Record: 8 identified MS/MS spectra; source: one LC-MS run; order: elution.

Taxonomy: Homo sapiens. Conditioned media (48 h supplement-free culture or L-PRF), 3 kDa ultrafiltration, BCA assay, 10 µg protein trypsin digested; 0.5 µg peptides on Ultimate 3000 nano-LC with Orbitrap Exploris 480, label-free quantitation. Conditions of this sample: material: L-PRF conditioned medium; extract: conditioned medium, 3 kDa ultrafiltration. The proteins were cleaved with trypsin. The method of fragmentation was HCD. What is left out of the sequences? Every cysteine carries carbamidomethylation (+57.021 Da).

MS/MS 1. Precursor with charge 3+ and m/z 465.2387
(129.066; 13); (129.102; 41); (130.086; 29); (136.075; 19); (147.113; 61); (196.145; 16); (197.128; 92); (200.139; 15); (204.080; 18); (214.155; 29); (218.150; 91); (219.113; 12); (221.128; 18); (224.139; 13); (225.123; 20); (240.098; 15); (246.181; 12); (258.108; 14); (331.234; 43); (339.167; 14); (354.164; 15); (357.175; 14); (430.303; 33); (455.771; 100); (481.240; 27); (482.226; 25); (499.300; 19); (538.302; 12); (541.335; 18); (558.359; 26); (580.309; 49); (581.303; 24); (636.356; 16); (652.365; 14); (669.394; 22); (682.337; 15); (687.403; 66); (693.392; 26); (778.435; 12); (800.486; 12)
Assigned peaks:
y5+ 499.300
y6+ 636.356
y8+ 778.435
y11++ 538.302
a2+ 204.080
Suggested sequence: CASPSLAAHGPLGR, highly likely, 90%
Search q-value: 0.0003
Source protein: Platelet glycoprotein IX (GP9, P14770)
Order not shown by the fragments: C1-S3, P4-L6, G10-R14

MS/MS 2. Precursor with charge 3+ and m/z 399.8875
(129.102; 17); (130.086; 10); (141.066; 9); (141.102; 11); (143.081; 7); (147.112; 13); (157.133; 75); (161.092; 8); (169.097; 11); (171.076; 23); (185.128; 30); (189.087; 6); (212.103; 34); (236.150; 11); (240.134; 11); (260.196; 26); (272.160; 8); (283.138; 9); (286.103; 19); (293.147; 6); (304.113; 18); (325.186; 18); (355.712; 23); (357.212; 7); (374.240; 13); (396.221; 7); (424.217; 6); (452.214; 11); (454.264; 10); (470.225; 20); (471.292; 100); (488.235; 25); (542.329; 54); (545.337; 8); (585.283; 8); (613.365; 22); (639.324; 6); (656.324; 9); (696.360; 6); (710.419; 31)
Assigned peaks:
y1+ 147.112
y2+ 260.196
y3+ 374.240
y4+ 471.292
y4++ 236.150
y5+ 542.329
y6+ 613.365
y7+ 710.419
y7++ 355.712
b2+ 185.128
b3+ 272.160
b5+ 488.235
b6+ 585.283
b7+ 656.324
y1-H2O+ 129.102
y1-NH3+ 130.086
y3-NH3+ 357.212
y4-NH3+ 454.264
b5-H2O+ 470.225
a2+ 157.133
internal-PA-CO 141.102
internal-AA 143.081
internal-ST-CO 161.092
internal-PA 169.097
internal-ST-H2O 171.076
internal-ST 189.087
internal-PN 212.103
internal-PAA 240.134
internal-APN 283.138
internal-STD-H2O 286.103
internal-STD 304.113
internal-PNL 325.186
internal-APNL 396.221
Suggested sequence: ALSTDPAAPNLK, almost certain, 99%
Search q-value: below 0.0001
Source protein: Talin-1 (TLN1, Q9Y490)
Order not shown by the fragments: A1-L2, T4-D5

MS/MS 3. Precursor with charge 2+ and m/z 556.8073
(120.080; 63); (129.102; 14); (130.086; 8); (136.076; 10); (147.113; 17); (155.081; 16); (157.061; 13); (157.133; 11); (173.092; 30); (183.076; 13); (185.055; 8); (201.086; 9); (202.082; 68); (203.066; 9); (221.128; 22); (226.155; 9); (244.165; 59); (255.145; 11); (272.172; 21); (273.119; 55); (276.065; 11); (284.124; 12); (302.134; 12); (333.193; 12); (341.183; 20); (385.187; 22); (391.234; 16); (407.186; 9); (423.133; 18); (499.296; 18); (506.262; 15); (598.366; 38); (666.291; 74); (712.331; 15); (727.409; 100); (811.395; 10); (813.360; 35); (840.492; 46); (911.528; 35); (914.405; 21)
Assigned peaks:
y2+ 272.172
y4+ 499.296
y5+ 598.366
y6+ 727.409
y7+ 840.492
y8+ 911.528
b2+ 202.082
b3+ 273.119
y2-NH3+ 255.145
b2-NH3+ 185.055
Suggested sequence: SNAIEVNIPR, almost certain, 99%
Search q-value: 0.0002
Source protein: Oncoprotein-induced transcript 3 protein (OIT3, Q8WWZ8)
Order not shown by the fragments: S1-N2, N7-I8, P9-R10

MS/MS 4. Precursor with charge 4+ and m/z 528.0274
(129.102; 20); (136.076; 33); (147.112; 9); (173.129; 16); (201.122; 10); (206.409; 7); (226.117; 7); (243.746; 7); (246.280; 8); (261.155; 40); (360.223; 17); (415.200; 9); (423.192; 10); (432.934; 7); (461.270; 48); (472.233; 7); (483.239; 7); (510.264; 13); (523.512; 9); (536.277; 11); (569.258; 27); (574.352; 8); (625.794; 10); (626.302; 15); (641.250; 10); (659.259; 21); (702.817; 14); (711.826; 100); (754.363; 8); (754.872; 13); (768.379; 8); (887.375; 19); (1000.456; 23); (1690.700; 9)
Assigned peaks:
y1+ 147.112
y2+ 261.155
y3+ 360.223
y4+ 461.270
y5+ 574.352
b5+ 659.259
b7+ 887.375
b8+ 1000.456
b9++ 569.258
b10++ 625.794
b12++ 711.826
b13++ 768.379
y1-H2O+ 129.102
b5-H2O+ 641.250
b12-H2O++ 702.817
internal-TV-CO 173.129
internal-TV 201.122
Suggested sequence: EREEDIDLHLGDILTVNK, almost certain, 99%
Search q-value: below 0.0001
Source protein: Phosphatidylinositol 3-kinase regulatory subunit alpha (PIK3R1, P27986)
Order not shown by the fragments: E1-D5, I6-D7, G11-D12

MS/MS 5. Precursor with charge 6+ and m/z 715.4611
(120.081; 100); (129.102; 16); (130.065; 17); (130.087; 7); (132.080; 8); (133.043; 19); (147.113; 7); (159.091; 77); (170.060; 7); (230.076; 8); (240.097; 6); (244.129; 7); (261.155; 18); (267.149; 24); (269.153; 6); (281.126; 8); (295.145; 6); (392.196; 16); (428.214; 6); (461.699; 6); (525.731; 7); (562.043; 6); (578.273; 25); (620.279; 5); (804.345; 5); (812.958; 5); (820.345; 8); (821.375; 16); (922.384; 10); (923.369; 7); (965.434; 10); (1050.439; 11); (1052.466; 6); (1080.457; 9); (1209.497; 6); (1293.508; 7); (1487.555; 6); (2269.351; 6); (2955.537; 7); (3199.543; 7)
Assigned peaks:
y1+ 147.113
y2+ 261.155
y3+ 392.196
y4+ 578.273
y6+ 821.375
y8+ 965.434
y9+ 1080.457
b2+ 295.145
b5+ 620.279
b8+ 922.384
b8++ 461.699
b9+ 1050.439
b9++ 525.731
y1-H2O+ 129.102
y1-NH3+ 130.087
y2-NH3+ 244.129
y4-NH3++ 281.126
y6-NH3+ 804.345
a2+ 267.149
internal-DN 230.076
immonium F 120.081
immonium C(cam) 133.043
immonium W 159.091
Suggested sequence: FFTSHNGMQFSTWDNDNDKFEGNCAEQDGSGWWMNK, highly likely, 90%
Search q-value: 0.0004
Source protein: Fibrinogen gamma chain (FGG, P02679)
Order not shown by the fragments: T3-H5, N6-M8, F10-Q27, G29-S30, G31-W32

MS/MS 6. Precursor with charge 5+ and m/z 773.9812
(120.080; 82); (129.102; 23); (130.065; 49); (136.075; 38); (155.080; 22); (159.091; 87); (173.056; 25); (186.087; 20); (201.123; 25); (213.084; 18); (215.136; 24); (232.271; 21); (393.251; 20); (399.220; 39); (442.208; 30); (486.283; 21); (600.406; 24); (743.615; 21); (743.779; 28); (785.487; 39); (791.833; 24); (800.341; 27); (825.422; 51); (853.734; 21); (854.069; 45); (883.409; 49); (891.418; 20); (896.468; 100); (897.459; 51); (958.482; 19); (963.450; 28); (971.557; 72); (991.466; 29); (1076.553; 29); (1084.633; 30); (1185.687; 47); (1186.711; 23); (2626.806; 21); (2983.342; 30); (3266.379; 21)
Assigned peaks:
y5+ 600.406
y7+ 785.487
y7++ 393.251
y9+ 971.557
y9++ 486.283
y10+ 1084.633
y11+ 1185.687
y23+++ 853.734
b2+ 173.056
b4+ 399.220
b8+ 825.422
b9+ 896.468
y1-H2O+ 129.102
internal-PG 155.080
internal-GQ 186.087
internal-TL 215.136
immonium F 120.080
immonium W 159.091
y23+++ iso1 854.069
Suggested sequence: DGLLAHAFAPGTGVGGDSHFDDDELWTLGEGQVVRVK, highly likely, 90%
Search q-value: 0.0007
Source protein: 72 kDa type IV collagenase (MMP2, P08253)
Order not shown by the fragments: D1-G2, A5-F8, P10-V14, G15-W26, G29-E30, G31-Q32, V33-K37

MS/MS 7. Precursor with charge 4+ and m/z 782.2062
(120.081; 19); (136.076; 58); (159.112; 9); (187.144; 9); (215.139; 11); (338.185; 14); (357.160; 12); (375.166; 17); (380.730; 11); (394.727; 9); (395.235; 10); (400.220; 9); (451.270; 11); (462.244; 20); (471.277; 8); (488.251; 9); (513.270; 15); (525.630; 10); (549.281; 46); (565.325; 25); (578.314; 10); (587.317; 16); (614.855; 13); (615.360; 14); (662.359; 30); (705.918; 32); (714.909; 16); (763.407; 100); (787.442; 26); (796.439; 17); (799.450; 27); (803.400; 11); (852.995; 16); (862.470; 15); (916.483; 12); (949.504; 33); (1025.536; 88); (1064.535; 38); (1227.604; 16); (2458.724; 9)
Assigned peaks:
y5+ 615.360
y7+ 799.450
y7++ 400.220
y9+ 1025.536
y9++ 513.270
b5+ 578.314
b6++ 338.185
b7++ 394.727
b8++ 451.270
b10++ 565.325
b11++ 614.855
b13++ 714.909
b14++ 796.439
b15++ 852.995
b2-NH3++ 120.081
b13-H2O++ 705.918
b14-H2O++ 787.442
immonium Y 136.076
Suggested sequence: RVHANPLLIDVVTYLVALIPEPSAQQLR, highly likely, 90%
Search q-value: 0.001
Source protein: Apolipoprotein B-100 (APOB, P04114)
Order not shown by the fragments: R1-N5, I9-D10, V12-T13, V16-I19, P20-E21, P22-S23, A24-R28
Likely co-fragmented peptide: LTCLVTDLTTYDSVTISWTR, charge 3, m/z 782.40; its peaks: b2+ 215.139, b3+ 375.166, y3+ 462.244, b4+ 488.251, b5+ 587.317, y5+ 662.359, y6+ 763.407, y7+ 862.470, b8+ 916.483, y8+ 949.504, y9+ 1064.535

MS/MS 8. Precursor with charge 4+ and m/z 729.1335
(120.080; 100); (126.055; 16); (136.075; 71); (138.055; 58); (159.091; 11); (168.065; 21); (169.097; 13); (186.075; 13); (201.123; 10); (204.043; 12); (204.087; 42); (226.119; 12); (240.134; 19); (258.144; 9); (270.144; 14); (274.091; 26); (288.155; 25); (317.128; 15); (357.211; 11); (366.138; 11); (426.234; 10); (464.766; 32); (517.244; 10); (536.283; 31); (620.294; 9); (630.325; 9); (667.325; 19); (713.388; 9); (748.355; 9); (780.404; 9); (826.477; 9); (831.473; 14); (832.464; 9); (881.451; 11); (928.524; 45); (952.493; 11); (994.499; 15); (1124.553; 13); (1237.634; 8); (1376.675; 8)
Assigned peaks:
y4+ 536.283
y5+ 667.325
y6+ 780.404
y7+ 881.451
y8+ 952.493
b10+ 1124.553
b11+ 1237.634
immonium F 120.080
immonium Y 136.075
Suggested sequence: DTTILHLSENLLYTFSLATLMPYTR, highly likely, 90%
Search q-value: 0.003
Source protein: Platelet glycoprotein Ib alpha chain (GP1BA, P07359)
Order not shown by the fragments: D1-N10, L12-L17, P22-R25